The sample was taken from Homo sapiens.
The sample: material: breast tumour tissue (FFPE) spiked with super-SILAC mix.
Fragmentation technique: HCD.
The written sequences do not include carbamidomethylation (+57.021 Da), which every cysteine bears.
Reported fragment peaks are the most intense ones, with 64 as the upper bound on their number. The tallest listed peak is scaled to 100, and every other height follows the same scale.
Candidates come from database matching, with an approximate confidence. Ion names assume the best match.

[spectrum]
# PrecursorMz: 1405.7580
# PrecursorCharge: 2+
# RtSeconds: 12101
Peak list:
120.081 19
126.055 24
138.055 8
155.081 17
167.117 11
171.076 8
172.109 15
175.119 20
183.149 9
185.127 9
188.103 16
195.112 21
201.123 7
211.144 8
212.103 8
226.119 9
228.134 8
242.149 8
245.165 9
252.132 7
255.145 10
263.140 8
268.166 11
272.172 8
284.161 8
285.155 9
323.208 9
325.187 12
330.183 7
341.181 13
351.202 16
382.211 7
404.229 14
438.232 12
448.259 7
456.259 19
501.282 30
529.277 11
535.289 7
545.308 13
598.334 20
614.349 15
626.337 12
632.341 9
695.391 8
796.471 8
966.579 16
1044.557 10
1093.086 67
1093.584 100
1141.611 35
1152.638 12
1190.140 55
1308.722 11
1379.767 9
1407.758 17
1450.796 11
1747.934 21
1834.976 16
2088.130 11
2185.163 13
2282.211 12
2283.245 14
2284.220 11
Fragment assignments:
y1 +R	175.119
y2 +P	272.172
y4 +PS	456.259
y8	796.471
y10 +GL	966.579
y12 +GE	1152.638
y14 +GV	1308.722
y15 +A	1379.767
y16 +A	1450.796
y19 +PAE	1747.934
y20 +S	1834.976
y23 +PGV	2088.130
y23^2	1044.557
y24^2 +P	1093.086
y25 +P	2282.211
y25^2	1141.611
y26^2 +P	1190.140
b3 +GLG	228.134
b4 +G	285.155
b6 +FP	529.277
b7 +P	626.337
y2-NH3	255.145
a6	501.282
a7	598.334
int. PG	155.081
int. PP-CO	167.117
int. LP-CO	183.149
int. PP	195.112
int. LP	211.144
int. PPG	252.132
int. GLP	268.166
int. VSP	284.161
int. PGVS	341.181
int. PPGV	351.202
int. PPGVS	438.232
int. PPPGV	448.259
int. PPPGVS	535.289
int. PPPPGV	545.308
imm. F	120.081
y24^2 M+1	1093.584
Sequence: GLGGFPPPPGVSPAEAAGVGEGLGLGLPSPR, 0.99
Modified residues: none
Theoretical neutral mass: 2809.4763 Da
Precursor error: +9.0 ppm
Intensity explained: 73%
Protein match: Proline-rich protein PRCC (PRCC, Q92733)
Residues: 86-116
Order not shown by the fragments: G1-G3, P9-V11, P13-E15, G18-V19, G20-E21, G22-L23, G24-L27, P28-S29